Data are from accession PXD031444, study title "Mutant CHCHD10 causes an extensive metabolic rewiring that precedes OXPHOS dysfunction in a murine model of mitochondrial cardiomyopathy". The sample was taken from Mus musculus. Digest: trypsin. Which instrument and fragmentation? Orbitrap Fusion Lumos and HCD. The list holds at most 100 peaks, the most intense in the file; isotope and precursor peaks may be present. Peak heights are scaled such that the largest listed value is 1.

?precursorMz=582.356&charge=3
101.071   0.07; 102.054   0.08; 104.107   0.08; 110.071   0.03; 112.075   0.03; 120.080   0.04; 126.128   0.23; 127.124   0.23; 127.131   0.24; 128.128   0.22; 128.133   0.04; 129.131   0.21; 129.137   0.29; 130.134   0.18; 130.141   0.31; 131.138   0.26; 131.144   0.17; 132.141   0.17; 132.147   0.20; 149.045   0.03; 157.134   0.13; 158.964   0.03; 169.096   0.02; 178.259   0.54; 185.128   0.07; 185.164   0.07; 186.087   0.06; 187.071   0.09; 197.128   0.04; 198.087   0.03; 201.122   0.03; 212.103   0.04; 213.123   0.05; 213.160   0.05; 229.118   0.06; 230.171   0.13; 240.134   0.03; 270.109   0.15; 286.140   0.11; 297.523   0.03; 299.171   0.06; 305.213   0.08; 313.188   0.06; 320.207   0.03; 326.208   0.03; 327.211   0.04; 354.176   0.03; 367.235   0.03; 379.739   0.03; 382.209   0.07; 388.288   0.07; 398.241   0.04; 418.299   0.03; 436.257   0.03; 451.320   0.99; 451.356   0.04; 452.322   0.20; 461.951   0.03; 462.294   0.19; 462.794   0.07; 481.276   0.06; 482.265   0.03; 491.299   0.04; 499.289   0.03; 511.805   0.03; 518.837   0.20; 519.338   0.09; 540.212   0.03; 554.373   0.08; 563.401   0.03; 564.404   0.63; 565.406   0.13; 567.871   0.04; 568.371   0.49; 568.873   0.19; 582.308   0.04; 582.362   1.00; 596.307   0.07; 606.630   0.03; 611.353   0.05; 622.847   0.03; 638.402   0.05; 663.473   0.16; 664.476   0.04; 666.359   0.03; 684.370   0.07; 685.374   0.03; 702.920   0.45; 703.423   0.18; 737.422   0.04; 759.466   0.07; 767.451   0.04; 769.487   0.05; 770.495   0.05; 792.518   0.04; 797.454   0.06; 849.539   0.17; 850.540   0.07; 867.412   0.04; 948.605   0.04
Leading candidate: ALQSVGQIVGEVLK(+304.21) (0.99)
Modifications: a TMTpro tag on K14 | Formula: C72[13C]7H138N18[15N]2O23 | Monoisotopic mass: 1744.0419 Da | Share of listed intensity explained: 53%
Fragment ions: 451.320 y1, 564.404 y2, 130.141 reporter ion, 129.137 reporter ion, 131.138 reporter ion, 127.131 reporter ion, 127.124 reporter ion, 126.128 reporter ion, 128.128 reporter ion, 129.131 reporter ion, 452.322 y1 M+1, 132.147 reporter ion, 130.134 reporter ion, 849.539 y5, 131.144 reporter ion, 132.141 reporter ion, 663.473 y3, 565.406 y2 M+1, 157.134 a2, 286.140 internal VGE, 305.213 whole tag, 102.054 imm. E, 185.128 b2, 684.370 b7, 101.071 imm. Q, 850.540 y5 M+1, 382.209 b4-H2O, 797.454 b8, 313.188 b3, 481.276 b5-H2O, 299.171 internal GQI, 664.476 y3 M+1, 128.133 reporter ion, 398.241 internal VGQI, 792.518 y4, 948.605 y6, 499.289 b5, 685.374 b7 M+1, 482.265 b5-NH3, 666.359 b7-H2O